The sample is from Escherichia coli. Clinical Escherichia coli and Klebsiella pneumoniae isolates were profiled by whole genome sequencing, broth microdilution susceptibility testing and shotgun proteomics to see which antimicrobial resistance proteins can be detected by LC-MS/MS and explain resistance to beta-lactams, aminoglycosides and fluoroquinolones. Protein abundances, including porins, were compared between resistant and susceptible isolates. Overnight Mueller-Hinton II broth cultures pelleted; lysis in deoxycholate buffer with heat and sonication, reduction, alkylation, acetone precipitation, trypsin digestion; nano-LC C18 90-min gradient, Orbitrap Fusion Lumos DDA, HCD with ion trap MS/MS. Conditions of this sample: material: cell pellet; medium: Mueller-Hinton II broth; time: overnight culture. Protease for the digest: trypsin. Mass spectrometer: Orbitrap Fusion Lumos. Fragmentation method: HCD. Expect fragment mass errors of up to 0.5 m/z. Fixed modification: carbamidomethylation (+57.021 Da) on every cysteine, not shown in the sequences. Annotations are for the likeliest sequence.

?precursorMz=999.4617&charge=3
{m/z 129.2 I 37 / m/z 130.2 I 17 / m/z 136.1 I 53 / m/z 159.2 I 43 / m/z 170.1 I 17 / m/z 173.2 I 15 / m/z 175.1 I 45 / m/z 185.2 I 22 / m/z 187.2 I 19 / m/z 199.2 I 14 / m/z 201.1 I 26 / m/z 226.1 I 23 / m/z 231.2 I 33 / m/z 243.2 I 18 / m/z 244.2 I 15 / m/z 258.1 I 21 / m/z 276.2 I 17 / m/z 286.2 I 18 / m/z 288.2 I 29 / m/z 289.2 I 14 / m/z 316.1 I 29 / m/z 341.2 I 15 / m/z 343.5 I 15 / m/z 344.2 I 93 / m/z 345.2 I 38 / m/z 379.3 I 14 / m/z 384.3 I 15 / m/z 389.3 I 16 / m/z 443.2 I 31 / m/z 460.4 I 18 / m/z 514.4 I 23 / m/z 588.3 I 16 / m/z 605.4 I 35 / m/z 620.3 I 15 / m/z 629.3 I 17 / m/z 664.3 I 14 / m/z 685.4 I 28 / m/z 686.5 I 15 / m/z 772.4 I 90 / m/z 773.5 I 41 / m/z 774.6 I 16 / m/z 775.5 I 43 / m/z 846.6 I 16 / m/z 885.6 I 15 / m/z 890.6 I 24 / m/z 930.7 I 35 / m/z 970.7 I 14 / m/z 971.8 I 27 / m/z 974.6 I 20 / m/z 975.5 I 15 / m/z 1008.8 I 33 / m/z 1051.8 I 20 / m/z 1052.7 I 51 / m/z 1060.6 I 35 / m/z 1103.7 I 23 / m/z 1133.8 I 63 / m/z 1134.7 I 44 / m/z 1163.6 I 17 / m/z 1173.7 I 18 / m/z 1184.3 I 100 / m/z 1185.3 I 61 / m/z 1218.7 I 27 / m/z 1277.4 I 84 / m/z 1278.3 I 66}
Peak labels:
175.1: y1
276.2: y2
389.3: y3
460.4: y4
588.3: y5
685.4: y6
343.5: y6^2+
772.4: y7
974.6: y9
930.7: y16^2+
1008.8: y18^2+
1133.8: y20^2+
1184.3: y21^2+
1277.4: y22^2+
231.2: b2
344.2: b3
443.2: b4
629.3: b5
258.1: y2-H2O
316.1: a3
1103.7: y10 or b19-H2O^2+
136.1: Y immonium
159.2: W immonium
686.5: y6 isotope
773.5: y7 isotope
975.5: y9 isotope
Candidates, best first:
#1 DDIVWTYSGVRPLCDDESDSPQAITR as its M+1 isotope (confidence 85%)
Formula: C127H195N35O47S
Explained intensity: 51%
Backbone bonds with an ion: 15 of 25
Observed mass: 2995.363 Da (M+1 peak)
Residues the ladder does not order: Y7-S8, G9-V10, R11-E17, S18-D19